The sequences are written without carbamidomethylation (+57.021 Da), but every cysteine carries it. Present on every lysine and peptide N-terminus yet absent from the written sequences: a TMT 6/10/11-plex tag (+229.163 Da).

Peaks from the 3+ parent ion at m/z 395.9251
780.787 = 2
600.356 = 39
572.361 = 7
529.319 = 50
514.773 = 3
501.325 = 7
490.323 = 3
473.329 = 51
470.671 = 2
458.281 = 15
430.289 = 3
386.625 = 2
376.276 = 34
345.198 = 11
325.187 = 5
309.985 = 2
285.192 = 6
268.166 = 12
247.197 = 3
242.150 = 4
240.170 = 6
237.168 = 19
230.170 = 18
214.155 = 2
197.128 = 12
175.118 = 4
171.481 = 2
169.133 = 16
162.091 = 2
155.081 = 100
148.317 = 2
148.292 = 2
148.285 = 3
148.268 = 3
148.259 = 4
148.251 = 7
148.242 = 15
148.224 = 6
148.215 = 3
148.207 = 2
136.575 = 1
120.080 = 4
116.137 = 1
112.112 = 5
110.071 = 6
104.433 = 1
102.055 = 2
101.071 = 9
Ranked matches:
1. DLAAIPK	85%
2. DLAALPK	10%
The I/L forms fit the peaks equally well.
Chemical formula: C49[13C]8H98N10[15N]2O14 | Theoretical neutral mass: 1184.7535 Da | Share of listed intensity explained: 49% | Cleavages seen: 6 of 6 | Neutral mass: 1184.753 Da | Order taken from the database: none
Ion assignments for the first candidate:
473.329: y2
529.319: b3
600.356: b4
376.276: y1
237.168: y2++
230.170: intact tag
458.281: b2
345.198: b1
501.325: a3
572.361: a4
430.289: a2

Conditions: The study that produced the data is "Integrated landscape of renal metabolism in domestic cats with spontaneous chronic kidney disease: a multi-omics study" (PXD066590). organism=Felis catus. Sample conditions: material: kidney cortex. Protease for the digest: trypsin. Spectra from Orbitrap Fusion Lumos.